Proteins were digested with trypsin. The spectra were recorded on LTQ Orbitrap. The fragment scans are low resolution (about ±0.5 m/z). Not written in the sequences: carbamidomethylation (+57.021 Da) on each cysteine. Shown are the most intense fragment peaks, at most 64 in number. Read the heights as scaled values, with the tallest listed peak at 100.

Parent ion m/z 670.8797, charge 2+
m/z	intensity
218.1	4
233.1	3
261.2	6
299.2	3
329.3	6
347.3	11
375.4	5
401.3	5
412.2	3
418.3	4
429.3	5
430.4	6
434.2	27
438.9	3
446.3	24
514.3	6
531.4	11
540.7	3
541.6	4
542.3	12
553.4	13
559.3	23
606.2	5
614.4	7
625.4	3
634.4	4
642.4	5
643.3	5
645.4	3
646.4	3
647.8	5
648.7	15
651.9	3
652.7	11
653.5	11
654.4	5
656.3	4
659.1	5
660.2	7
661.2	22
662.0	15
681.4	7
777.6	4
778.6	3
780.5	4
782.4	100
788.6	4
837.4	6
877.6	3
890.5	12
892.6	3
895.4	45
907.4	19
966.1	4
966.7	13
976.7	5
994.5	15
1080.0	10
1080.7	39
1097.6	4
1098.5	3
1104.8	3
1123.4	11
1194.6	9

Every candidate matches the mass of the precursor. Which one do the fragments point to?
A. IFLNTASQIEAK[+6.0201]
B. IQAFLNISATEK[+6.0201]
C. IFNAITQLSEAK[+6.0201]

C
Matched fragment ions of the b and y series: 6 for A, 4 for B and 14 for C.

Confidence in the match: 99%
Identified fragments:
m/z 233.1: a2
m/z 261.2: b2
m/z 347.3: a3
m/z 375.4: b3
m/z 418.3: a4
m/z 429.3: b4-NH3
m/z 446.3: b4
m/z 531.4: a5
m/z 542.3: b5-NH3
m/z 553.4: y5
m/z 559.3: b5
m/z 614.4: y11++
m/z 642.4: b6-H2O
m/z 681.4: y6
m/z 782.4: y7
m/z 788.6: b7
m/z 877.6: y8-H2O
m/z 895.4: y8
m/z 966.7: y9
m/z 1080.7: y10